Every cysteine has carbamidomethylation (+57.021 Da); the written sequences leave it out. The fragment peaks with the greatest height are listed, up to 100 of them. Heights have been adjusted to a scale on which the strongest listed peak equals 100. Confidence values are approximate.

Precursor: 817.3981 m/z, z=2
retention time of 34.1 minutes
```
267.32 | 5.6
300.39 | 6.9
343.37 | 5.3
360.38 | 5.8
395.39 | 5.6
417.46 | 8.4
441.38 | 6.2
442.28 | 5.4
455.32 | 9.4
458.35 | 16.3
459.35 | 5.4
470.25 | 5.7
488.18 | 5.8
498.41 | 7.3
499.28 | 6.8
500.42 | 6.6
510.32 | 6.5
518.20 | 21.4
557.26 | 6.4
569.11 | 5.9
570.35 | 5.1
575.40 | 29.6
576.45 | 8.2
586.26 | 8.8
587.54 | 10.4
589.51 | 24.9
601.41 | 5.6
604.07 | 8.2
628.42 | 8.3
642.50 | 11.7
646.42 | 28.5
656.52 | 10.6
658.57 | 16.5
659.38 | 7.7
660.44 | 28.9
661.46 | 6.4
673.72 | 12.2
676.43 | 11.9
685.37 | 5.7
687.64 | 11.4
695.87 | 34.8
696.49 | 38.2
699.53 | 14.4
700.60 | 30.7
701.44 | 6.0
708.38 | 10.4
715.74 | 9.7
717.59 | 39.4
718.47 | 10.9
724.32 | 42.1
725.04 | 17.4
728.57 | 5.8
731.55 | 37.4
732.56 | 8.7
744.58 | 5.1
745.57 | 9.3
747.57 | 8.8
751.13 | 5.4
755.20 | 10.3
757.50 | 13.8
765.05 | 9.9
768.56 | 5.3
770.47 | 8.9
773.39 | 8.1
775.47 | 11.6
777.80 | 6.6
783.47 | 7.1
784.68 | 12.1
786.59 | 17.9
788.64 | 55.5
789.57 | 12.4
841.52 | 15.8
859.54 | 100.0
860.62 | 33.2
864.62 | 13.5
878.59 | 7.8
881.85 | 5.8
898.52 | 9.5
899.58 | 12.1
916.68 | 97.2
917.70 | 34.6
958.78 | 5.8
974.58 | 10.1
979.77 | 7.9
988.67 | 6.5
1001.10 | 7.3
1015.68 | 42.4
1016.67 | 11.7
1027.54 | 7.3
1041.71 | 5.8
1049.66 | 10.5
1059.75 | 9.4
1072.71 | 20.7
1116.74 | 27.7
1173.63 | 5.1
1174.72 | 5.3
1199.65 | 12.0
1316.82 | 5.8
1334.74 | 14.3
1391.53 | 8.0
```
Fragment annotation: none
Assignment: no confident match

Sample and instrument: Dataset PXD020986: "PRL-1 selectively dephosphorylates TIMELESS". Organism(s): Drosophila melanogaster. Conditions of this sample: strain: S2; material: cells, immunoprecipitated gel band. Peptides were produced with trypsin as the protease. Fragmentation: CID; instrument: LTQ Orbitrap Elite. Fragment tolerance: 0.5 m/z.